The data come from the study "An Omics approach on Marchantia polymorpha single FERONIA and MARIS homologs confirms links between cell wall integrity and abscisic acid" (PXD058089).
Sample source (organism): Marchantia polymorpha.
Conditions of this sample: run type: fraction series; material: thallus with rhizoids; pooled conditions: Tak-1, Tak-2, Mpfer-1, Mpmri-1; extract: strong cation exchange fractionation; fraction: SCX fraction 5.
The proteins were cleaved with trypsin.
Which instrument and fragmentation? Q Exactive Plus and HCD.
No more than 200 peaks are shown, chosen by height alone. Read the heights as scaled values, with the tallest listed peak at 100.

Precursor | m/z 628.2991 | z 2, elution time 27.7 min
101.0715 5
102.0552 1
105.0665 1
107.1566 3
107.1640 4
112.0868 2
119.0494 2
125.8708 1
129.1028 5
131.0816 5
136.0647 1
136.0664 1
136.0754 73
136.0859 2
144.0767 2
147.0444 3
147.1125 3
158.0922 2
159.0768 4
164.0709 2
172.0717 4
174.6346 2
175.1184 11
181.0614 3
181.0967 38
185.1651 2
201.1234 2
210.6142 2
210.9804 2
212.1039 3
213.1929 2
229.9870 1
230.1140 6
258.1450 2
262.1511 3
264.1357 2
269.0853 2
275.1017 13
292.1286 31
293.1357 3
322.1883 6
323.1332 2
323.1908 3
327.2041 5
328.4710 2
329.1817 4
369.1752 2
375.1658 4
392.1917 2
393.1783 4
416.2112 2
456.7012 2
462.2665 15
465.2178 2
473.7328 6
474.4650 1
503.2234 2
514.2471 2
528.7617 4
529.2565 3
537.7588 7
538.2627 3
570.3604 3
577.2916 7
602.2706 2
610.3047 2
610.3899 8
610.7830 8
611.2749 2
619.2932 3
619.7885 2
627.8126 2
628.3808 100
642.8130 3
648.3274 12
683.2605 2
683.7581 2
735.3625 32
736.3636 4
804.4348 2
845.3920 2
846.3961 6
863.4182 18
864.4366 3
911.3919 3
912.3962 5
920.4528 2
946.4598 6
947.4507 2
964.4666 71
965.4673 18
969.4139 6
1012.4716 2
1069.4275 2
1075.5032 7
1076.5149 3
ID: YQTQSADSLSR - firm, 99%
Modified residues: none
Elemental formula: C51H82N16O21
Monoisotopic mass: 1254.5840 Da
Mass error: -0.3 ppm
Cleavages seen: 8 of 10
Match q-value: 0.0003
Neutral mass: 1254.584 Da
What each peak is: 101.0715 -> imm. Q | 112.0868 -> imm. R-17 | 131.0816 -> int SA-28 | 136.0754 -> imm. Y | 158.0922 -> y1-17 | 159.0768 -> int SA | 175.1184 -> y1 | 201.1234 -> int SL | 212.1039 -> int QT-18 | 230.1140 -> int QT | 262.1511 -> y2 | 264.1357 -> a2 | 275.1017 -> b2-17 | 292.1286 -> b2 | 375.1658 -> b3-18 | 393.1783 -> b3 | 462.2665 -> y4 | 473.7328 -> y9-18^2 | 503.2234 -> b4-18 | 537.7588 -> y10-18^2 | 538.2627 -> y10-18^2+i | 577.2916 -> y5 | 619.2932 -> prec-18^2 | 648.3274 -> y6 | 735.3625 -> y7 | 736.3636 -> y7+i | 846.3961 -> y8-17 | 863.4182 -> y8 | 946.4598 -> y9-18 | 947.4507 -> y9-17 | 964.4666 -> y9 | 965.4673 -> y9+i | 1075.5032 -> y10-17 | 1076.5149 -> y10-17+i